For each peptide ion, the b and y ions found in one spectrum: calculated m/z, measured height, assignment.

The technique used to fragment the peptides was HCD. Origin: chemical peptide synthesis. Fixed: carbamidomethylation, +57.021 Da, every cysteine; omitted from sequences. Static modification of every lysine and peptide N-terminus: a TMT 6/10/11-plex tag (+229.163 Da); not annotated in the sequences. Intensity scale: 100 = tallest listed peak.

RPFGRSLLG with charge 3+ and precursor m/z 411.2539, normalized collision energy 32
189.123	48	y(2)
193.639	62	b(1)²⁺
422.261	5	b(5)²⁺
423.745	10	y(8)²⁺
465.777	10	b(6)²⁺
522.319	14	b(7)²⁺
545.341	5	y(5)
602.362	43	y(6)
749.430	29	y(7)
846.483	100	y(8)

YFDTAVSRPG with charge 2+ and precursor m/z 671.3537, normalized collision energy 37
173.092	2	y(2)
329.193	20	y(3)
393.234	30	b(1)
416.225	13	y(4)
515.294	8	y(5)
540.302	12	b(2)
586.331	10	y(6)
655.329	72	b(3)
687.378	100	y(7)
756.377	36	b(4)
802.405	18	y(8)
827.414	68	b(5)
926.482	35	b(6)
949.474	41	y(9)
1013.514	28	b(7)

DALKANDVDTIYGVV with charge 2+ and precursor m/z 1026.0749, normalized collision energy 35
217.155	3	y(2)
345.197	9	b(1)
416.234	4	b(2)
529.318	4	b(3)
593.845	58	b(7)²⁺
643.379	11	b(8)²⁺
700.893	100	b(9)²⁺
751.417	81	b(10)²⁺
807.959	26	b(11)²⁺
886.576	4	b(4)
889.490	11	b(12)²⁺
918.001	16	b(13)²⁺
957.613	2	b(5)
967.535	1	b(14)²⁺
1071.656	1	b(6)
1186.683	4	b(7)
1285.752	1	b(8)
1400.779	3	b(9)
1501.826	2	b(10)

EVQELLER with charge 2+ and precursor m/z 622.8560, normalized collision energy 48
175.119	100	y(1)
304.162	12	y(2)
359.213	74	b(1)
417.246	8	y(3)
458.281	49	b(2)
530.330	15	y(4)
586.340	54	b(3)
659.372	3	y(5)
715.382	52	b(4)
787.431	2	y(6)
828.466	7	b(5)
886.499	5	y(7)

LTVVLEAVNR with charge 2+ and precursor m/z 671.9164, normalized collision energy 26
175.119	50	y(1)
343.254	100	b(1)
444.302	29	b(2)
459.267	100	y(4)
543.370	29	b(3)
588.310	14	y(5)
642.439	36	b(4)
701.394	21	y(6)
755.523	21	b(5)
800.462	29	y(7)
884.565	57	b(6)
899.531	21	y(8)
955.603	21	b(7)
1000.579	57	y(9)
1054.671	21	b(8)
1168.714	14	b(9)

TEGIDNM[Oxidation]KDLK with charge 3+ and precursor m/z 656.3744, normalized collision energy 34
331.218	29	b(1)
376.276	40	y(1)
460.260	36	b(2)
481.326	21	y(4)²⁺
489.360	100	y(2)
517.282	10	b(3)
554.844	6	y(5)²⁺
604.387	21	y(3)
611.865	70	y(6)²⁺
630.366	16	b(4)
669.379	5	y(7)²⁺
682.368	3	b(8)²⁺
739.882	33	b(9)²⁺
745.393	91	b(5)
754.431	12	y(9)²⁺
796.424	9	b(10)²⁺
818.953	7	y(10)²⁺

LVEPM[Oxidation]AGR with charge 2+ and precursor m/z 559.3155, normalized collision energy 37
175.119	33	y(1)
232.140	5	y(2)
303.178	10	y(3)
343.254	43	b(1)
442.323	34	b(2)
547.266	18	y(5)
571.365	100	b(3)
668.418	5	b(4)
676.308	3	y(6)
775.377	8	y(7)
815.453	5	b(5)
886.491	3	b(6)